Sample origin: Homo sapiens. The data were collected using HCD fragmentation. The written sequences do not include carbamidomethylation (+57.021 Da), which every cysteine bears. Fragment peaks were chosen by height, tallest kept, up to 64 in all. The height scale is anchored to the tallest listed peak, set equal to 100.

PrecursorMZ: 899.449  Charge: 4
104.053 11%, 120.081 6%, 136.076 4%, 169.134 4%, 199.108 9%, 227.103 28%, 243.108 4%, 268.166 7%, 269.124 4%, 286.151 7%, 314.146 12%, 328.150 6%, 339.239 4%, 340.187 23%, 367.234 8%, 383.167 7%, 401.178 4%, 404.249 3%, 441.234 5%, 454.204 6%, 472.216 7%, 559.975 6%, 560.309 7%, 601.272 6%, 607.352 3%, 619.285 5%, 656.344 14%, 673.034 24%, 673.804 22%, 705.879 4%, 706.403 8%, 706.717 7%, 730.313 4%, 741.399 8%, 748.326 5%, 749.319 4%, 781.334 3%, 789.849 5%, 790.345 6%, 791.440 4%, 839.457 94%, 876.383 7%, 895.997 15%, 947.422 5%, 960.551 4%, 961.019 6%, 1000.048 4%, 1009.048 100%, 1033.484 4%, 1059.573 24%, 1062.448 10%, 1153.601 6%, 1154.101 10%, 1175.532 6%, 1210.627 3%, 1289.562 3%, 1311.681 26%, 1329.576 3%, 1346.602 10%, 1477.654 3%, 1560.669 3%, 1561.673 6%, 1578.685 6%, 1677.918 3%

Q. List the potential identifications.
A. {"GGAGASAFEQADLNGMTPELPVAVPSGPFRHEGLSK": "very high, 99%"}

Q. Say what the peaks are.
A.
  404.25 y4
  1311.68 y12
  656.34 y12²⁺
  705.88 y13²⁺
  741.40 y14²⁺
  1677.92 y16
  839.46 y16²⁺
  559.98 y16³⁺
  896.00 y17²⁺
  1009.05 y19²⁺
  673.03 y19³⁺
  1059.57 y20²⁺
  706.72 y20³⁺
  1153.60 y22²⁺
  1210.63 y23²⁺
  243.11 b4
  314.15 b5
  401.18 b6
  472.22 b7
  619.29 b8
  748.33 b9
  876.38 b10
  947.42 b11
  1062.45 b12
  1175.53 b13
  1346.60 b15
  1578.69 b17
  1000.05 y19-H2O²⁺
  383.17 b6-H2O
  454.20 b7-H2O
  601.27 b8-H2O
  730.31 b9-H2O
  1329.58 b15-NH3
  1560.67 b17-H2O
  1561.67 b17-NH3
  286.15 a5
  199.11 internal-TP
  227.10 internal-PE
  268.17 internal-PVA
  328.15 internal-TPE
  340.19 internal-PEL
  367.23 internal-PVAV
  441.23 internal-FRH
  104.05 immonium M
  120.08 immonium F
  560.31 y16³⁺ isotope
  1154.10 y22²⁺ isotope

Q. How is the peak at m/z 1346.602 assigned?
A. m/z 1346.602 is labelled b15, which refers to the first 15 residues (GGAGASAFEQADLNG), charge 1+.